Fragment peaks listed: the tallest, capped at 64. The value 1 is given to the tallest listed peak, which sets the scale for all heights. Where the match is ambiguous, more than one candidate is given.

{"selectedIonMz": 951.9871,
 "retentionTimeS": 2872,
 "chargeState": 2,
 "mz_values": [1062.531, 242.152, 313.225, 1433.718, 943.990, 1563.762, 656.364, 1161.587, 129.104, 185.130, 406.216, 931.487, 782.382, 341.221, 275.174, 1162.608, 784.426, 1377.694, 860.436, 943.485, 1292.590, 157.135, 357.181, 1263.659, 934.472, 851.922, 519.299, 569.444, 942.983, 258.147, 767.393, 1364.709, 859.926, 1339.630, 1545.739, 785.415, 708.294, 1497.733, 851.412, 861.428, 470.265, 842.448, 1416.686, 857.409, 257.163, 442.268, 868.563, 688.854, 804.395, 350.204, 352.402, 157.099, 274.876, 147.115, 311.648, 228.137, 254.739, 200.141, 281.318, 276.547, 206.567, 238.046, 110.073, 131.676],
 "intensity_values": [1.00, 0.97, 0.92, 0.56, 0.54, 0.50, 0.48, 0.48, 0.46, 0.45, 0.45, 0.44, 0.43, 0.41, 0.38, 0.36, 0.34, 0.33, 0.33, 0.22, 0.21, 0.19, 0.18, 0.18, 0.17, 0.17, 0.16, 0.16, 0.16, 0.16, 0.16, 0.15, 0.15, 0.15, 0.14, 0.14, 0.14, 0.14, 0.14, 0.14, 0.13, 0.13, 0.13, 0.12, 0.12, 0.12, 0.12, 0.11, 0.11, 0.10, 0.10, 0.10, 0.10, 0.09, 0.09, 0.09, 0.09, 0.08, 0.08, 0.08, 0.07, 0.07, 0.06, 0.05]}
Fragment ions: 1062.531 [y8] | 242.152 [b3] | 313.225 [a4] | 1433.718 [y12] | 656.364 [y5] | 1161.587 [y9] | 129.104 [y1-H2O] | 185.130 [b2] | 406.216 [y3] | 931.487 [y7] | 341.221 [b4] | 275.174 [y2] | 784.426 [y6] | 943.485 [precursor-NH3++] | 157.135 [a2] | 357.181 [internal AGVE] | 519.299 [y4] | 942.983 [precursor-H2O++] | 258.147 [y2-NH3] | 767.393 [y6-NH3] | 859.926 [y15++] | 1545.739 [y13-NH3] | 851.412 [y15-NH3++] | 470.265 [b5] | 1416.686 [y12-NH3] | 257.163 [y2-H2O] | 442.268 [a5] | 688.854 [y11++] | 157.099 [internal GV] | 147.115 [y1] | 228.137 [internal AGV] | 110.073 [immonium H]
Peptide candidates:
  LAGVEGNTVMFQHLMQK: 0.99
Theoretical neutral mass: 1901.9492 Da | Mass error: +5.5 ppm | Matched intensity: 64% | Cleavages seen: 14 of 16 | Observed mass: 1901.960 Da | Residues the ladder does not order: L1-A2, N7-T8

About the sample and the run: The sample was taken from Homo sapiens. Protein digestion was performed with trypsin. The fragmentation method was HCD.